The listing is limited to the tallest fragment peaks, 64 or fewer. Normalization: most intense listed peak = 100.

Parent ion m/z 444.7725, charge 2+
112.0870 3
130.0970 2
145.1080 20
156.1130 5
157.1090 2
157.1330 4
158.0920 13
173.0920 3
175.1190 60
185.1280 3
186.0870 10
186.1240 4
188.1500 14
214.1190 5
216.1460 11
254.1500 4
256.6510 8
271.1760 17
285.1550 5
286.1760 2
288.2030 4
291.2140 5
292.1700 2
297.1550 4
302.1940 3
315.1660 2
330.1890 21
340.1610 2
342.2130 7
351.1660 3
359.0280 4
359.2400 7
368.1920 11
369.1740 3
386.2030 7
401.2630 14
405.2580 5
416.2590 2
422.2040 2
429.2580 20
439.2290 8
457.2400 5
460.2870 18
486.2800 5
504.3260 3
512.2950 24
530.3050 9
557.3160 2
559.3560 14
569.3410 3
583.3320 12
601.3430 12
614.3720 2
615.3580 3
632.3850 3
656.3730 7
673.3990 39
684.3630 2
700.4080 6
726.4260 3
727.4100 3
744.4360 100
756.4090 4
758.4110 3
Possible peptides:
1. [+144.1021]-ANVTAIR	high, 99%
Protein match: T-complex protein 1 subunit gamma (Cct3, P80318); Residues: 307-313; Organism: Mus musculus; Order not shown by the fragments: none
Peak identities: immonium R-NH3 (112.0870), tag ion (145.1080), y1-H2O (157.1090), AI-CO internal (157.1330), y1-NH3 (158.0920), TA internal (173.0920), y1 (175.1190), AI internal (185.1280), NV-CO internal (186.1240), a1 (188.1500), NV internal (214.1190), b1 (216.1460), y2-NH3 (271.1760), TAI internal (286.1760), y2 (288.2030), NVT-H2O internal (297.1550), a2 (302.1940), NVT internal (315.1660), b2 (330.1890), y3-NH3 (342.2130), y3 (359.2400), NVTA internal (386.2030), a3 (401.2630), b3 (429.2580), y4 (460.2870), b4-H2O (512.2950), b4 (530.3050), y5 (559.3560), b5-H2O (583.3320), b5 (601.3430), y6-NH3 (656.3730), y6 (673.3990)

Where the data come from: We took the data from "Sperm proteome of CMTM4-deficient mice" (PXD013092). In terms of species, the sample is from Mus musculus. Sample details: material: sperm; itraq mix: Cmtm4 knockout and wild type. Proteins were digested with trypsin. The experiment used Q Exactive as its mass spectrometer.